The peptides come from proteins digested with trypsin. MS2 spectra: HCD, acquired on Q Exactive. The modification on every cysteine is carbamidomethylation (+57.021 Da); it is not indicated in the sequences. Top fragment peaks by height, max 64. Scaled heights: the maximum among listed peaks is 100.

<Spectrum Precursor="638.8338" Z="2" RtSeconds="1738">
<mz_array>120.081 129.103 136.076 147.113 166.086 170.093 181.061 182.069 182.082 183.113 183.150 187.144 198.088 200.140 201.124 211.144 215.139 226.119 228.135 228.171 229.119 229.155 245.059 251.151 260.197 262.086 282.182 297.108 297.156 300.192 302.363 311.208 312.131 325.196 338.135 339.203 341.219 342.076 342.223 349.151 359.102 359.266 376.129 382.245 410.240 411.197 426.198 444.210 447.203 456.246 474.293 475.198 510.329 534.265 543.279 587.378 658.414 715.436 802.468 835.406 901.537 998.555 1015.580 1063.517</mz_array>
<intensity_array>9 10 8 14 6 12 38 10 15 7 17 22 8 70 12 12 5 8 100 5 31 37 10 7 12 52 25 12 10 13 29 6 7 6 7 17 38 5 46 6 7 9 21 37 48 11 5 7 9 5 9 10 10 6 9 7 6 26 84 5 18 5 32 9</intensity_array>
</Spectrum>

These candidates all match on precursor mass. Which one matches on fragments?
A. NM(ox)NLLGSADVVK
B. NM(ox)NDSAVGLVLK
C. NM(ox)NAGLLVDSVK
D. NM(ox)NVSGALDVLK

The answer is D, NM(ox)NVSGALDVLK. Matched b and y ion counts: 5 for A, 7 for B, 5 for C and 13 for D.

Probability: 99%
Peak identities: y1-H2O (129.10), y1 (147.11), b2-CH4SO (198.09), b2-NH3 (245.06), y2 (260.20), b2 (262.09), b3-CH4SO (312.13), b3-NH3 (359.10), y3 (359.27), b3 (376.13), b4-CH4SO (411.20), a4 (447.20), y4 (474.29), b4 (475.20), y5 (587.38), y6 (658.41), y7 (715.44), y8 (802.47), y9 (901.54), y10-NH3 (998.56), y10 (1015.58)